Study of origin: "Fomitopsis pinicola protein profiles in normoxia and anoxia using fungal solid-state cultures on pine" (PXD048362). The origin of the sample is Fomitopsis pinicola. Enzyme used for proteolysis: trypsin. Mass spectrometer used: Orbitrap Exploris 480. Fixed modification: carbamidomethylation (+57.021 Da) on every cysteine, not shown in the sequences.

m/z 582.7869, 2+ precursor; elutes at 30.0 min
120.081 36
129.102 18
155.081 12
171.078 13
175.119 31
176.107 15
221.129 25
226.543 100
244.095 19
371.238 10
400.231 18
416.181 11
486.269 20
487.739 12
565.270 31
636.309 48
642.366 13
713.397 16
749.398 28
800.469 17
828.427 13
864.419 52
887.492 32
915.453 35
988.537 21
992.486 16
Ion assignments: y1 +R at 175.119 | y4 +FNE at 565.270 | y5 +A at 636.309 | y6 +I at 749.398 | y7 +D at 864.419 | y8 +Q at 992.486 | b4 at 416.181 | y8-18^2 at 487.739 | b2-18 at 155.081 | internal QD at 244.095 | immonium F at 120.081
Interpretation: ATQDIAFNER
Estimated confidence: 99%
Monoisotopic mass: 1163.5571 Da
Mass error: +1.8 ppm
Matched intensity: 45%
Bond coverage: 6 of 9
Order not fixed by the main ion series: A1-T2, F7-E9
Probably co-isolated: FTSDAELPQR (2+), giving y3 at 400.231 | y6 at 713.397 | y7 at 828.427 | y8 at 915.453